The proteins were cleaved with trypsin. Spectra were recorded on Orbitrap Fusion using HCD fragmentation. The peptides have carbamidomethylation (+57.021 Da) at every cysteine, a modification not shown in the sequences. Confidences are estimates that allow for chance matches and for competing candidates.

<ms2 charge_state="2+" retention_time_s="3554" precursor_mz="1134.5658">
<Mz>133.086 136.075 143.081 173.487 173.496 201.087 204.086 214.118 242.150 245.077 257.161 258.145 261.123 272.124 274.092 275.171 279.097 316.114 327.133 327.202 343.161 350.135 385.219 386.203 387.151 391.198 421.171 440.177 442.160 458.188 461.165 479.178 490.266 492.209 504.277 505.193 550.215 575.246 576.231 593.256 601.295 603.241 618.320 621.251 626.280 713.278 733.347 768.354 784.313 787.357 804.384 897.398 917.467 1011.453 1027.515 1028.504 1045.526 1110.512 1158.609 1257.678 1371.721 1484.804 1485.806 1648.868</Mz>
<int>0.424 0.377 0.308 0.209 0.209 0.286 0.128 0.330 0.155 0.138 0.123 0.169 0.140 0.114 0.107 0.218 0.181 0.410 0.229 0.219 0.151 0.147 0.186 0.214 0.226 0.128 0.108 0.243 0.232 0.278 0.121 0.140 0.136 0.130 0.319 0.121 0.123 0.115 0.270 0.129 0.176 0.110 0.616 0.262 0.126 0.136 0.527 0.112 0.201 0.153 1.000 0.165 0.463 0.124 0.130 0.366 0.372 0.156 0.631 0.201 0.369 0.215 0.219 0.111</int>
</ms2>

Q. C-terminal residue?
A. Lysine, written K.

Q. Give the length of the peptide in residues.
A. The peptide has 20 residues.

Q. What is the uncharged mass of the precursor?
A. 2267.117 Da; that is (m/z − 1.00728) times 2.

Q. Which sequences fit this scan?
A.
1. AAAEDYYLNVIQIADNTQQK (confidence 99%)

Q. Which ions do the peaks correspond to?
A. 136.075 imm Y | 143.081 b2 | 201.087 AE internal | 214.118 b3 | 242.150 IQ internal | 245.077 ED internal | 257.161 y2-H2O | 258.145 y2-NH3 | 272.124 AAE internal | 275.171 y2 | 279.097 DY internal | 316.114 AED internal | 327.133 YY internal | 327.202 LNV internal | 343.161 b4 | 385.219 y3-H2O | 386.203 y3-NH3 | 387.151 AAED internal | 391.198 YLN internal | 440.177 b5-H2O | 442.160 DYY internal | 458.188 b5 | 479.178 AEDY internal | 490.266 YLNV internal | 504.277 y4 | 593.256 a6 | 601.295 y5-NH3 | 603.241 b6-H2O | 618.320 y5 | 621.251 b6 | 733.347 y6 | 784.313 b7 | 787.357 y7-NH3 | 804.384 y7 | 897.398 b8 | 917.467 y8 | 1027.515 y9-H2O | 1028.504 y9-NH3 | 1045.526 y9 | 1110.512 b10 | 1158.609 y10 | 1257.678 y11 | 1371.721 y12 | 1484.804 y13 | 1485.806 y13 isotope

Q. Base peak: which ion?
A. That's y7 at m/z 804.384, in other words the last 7 residues (ADNTQQK), charge 1+.

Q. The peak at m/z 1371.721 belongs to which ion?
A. That's y12 at m/z 1371.721, in other words the last 12 residues (NVIQIADNTQQK), charge 1+.

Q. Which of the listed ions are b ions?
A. b2, b3, b4, b5, b6, b7, b8 and b10.

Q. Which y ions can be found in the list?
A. y2, y4, y5, y6, y7, y8, y9, y10, y11, y12 and y13.